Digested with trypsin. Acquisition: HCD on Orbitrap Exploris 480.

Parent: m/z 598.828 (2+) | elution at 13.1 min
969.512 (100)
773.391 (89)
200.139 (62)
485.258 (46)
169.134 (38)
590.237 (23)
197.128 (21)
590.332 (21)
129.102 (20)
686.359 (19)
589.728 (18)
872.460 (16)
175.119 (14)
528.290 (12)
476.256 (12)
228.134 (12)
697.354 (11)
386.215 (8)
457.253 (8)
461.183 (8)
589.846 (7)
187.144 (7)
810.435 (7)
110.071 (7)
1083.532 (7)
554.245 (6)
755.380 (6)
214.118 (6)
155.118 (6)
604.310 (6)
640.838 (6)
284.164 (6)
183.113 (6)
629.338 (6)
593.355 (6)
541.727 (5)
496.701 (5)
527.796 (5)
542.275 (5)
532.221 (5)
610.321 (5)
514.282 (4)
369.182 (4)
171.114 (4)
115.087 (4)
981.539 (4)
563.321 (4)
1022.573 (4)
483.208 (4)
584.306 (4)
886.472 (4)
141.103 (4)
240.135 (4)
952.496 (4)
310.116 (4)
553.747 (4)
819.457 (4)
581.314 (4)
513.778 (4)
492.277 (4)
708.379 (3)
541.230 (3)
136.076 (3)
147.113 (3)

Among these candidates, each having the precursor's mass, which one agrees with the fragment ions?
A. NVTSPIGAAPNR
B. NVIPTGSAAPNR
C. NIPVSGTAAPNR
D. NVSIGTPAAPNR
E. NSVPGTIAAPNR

The peptide is NIPVSGTAAPNR (C). In terms of matched b and y ions, the counts are 6 for A, 7 for B, 11 for C, 6 for D and 4 for E.

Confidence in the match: highly likely, 90%
Marked peaks: {"PV-CO internal": 169.134, "y1": 175.119, "PV internal": 197.128, "a2": 200.139, "b2": 228.134, "AAP internal": 240.135, "y3": 386.215, "y4": 457.253, "y10-H2O²⁺": 476.256, "y10²⁺": 485.258, "y5": 528.290, "y6": 629.338, "y7": 686.359, "y8-H2O": 755.380, "y8": 773.391, "y9": 872.460, "y10": 969.512}
Probable co-eluting peptide: LGSELSGYKDK/2 at m/z 598.81, with y1 147.113, b2 171.114, y5 610.321, y6 697.354, y7 810.435, y10 1083.532